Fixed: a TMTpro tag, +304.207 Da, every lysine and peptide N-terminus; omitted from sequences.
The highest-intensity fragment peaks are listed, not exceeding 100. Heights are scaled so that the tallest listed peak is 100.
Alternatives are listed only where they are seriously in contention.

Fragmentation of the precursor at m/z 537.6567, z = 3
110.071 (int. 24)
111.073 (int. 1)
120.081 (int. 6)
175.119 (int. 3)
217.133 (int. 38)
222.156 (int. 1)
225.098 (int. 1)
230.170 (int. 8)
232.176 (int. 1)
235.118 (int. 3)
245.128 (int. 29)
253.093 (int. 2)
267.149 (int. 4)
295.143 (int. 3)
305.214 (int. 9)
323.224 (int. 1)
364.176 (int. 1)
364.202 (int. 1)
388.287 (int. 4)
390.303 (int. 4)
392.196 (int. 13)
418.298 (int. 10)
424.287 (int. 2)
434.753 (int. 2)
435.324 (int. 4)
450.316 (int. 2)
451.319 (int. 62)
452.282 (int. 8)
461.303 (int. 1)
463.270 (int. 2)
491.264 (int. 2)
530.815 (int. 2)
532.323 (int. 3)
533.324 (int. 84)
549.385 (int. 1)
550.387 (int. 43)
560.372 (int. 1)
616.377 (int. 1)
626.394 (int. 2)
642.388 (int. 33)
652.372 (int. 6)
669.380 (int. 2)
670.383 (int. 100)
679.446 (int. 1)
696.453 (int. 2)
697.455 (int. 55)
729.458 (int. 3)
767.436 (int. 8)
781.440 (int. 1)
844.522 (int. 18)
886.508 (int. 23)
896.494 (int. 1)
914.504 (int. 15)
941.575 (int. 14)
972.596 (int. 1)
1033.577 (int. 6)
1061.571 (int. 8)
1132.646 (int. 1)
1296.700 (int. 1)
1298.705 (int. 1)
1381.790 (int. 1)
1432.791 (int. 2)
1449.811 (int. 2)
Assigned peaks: H immonium = 110.071, H immonium iso1 = 111.073, F immonium = 120.081, internal-PF-CO = 217.133, internal-DH-CO = 225.098, internal-HP = 235.118, internal-PF = 245.128, internal-DH = 253.093, internal-FF-CO = 267.149, internal-FF = 295.143, whole tag = 305.214, a1 = 390.303, internal-PFF = 392.196, b1 = 418.298, y1 = 451.319, internal-PFFV = 491.264, b2 = 533.324, y2 = 550.387, a3 = 642.388, b3-H2O = 652.372, b3 = 670.383, y3-H2O = 679.446, y3 = 697.455, b4 = 767.436, y4 = 844.522, a5 = 886.508, b5-H2O = 896.494, b5 = 914.504, y5 = 941.575, a6 = 1033.577, b6 = 1061.571
Sequences that fit:
#1 LDHPFFVK (prob. 0.99)
Elemental formula: C66[13C]14H121N13[15N]4O17 | Share of listed intensity explained: 90% | Backbone bonds with an ion: 7 of 7 | Observed mass: 1609.948 Da | Order not fixed by the main ion series: none

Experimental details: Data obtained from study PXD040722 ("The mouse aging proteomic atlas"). The sample was prepared from Mus musculus. Sample details: strain: C57BL/6J; genotype: wild type; mixed in run: ages 6, 15, 24 and 30 months. For digestion, trypsin was used. These spectra were measured on Orbitrap Fusion Lumos.